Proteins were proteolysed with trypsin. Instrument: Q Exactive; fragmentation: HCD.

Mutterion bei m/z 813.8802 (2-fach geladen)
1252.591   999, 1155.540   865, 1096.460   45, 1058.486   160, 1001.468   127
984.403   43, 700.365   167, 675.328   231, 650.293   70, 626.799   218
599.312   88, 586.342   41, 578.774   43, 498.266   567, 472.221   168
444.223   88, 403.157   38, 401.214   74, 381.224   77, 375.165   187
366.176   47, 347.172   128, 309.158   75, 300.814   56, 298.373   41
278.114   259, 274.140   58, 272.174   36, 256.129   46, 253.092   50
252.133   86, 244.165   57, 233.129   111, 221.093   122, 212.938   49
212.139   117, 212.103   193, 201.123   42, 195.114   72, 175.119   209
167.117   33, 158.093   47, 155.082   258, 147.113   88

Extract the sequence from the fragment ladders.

Converting the precursor at m/z 813.8802 (2+) to neutral mass gives 1625.746 Da.

y series read C-terminus first; origin at water plus a proton (19.018):
y1 175.119: +156.101 = R
y3 401.214: +226.095 = a gap (could be E + P, in either order)
y4 498.266: +97.052 = P
y5 599.312: +101.046 = T
y6 700.365: +101.053 = T
y8 1001.468: +301.103 = a gap (could be D + W, in either order)
y9 1058.486: +57.018 = G
y10 1155.540: +97.054 = P
y11 1252.591: +97.051 = P
From the end of the y ladder to the whole peptide (MH+): 374.16 = a stretch that the mass alone does not identify

The b ions, taken from the N-terminus, build up from a proton (1.007):
b2 221.093: +220.086 = a gap (could be G + Y, in either order)
b3 278.114: +57.021 = G
b4 375.165: +97.051 = P
b5 472.221: +97.056 = P

What the steps support is <gap 220.086>GPPPG<gap 301.103>TTP<gap 226.095>R; they leave the rest open.

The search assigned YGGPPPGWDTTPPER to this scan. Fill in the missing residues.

YG accounts for the 220.086 gap (calc. 220.085).
WD accounts for the 301.103 gap (calc. 301.106).
PE accounts for the 226.095 gap (calc. 226.095).
Whole peptide: calculated 1625.747 Da, measured 1625.746.

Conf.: near certain, 99%
Peak assignments: 1252.591 [y11], 1155.540 [y10], 498.266 [y4], 278.114 [b3], 155.082 [int. GP], 675.328 [y12^2+], 626.799 [y11^2+], 175.119 [y1], 212.103 [int. GGP], 375.165 [b4], 472.221 [b5], 700.365 [y6], 1058.486 [y9], 347.172 [a4], 1001.468 [y8], 221.093 [b2], 599.312 [y5], 444.223 [a5], 252.133 [int. GPP], 309.158 [int. GGPP], 401.214 [y3], 195.114 [int. PP], 650.293 [int. PPPGWD], 158.093 [y1-NH3], 167.117 [int. PP-CO]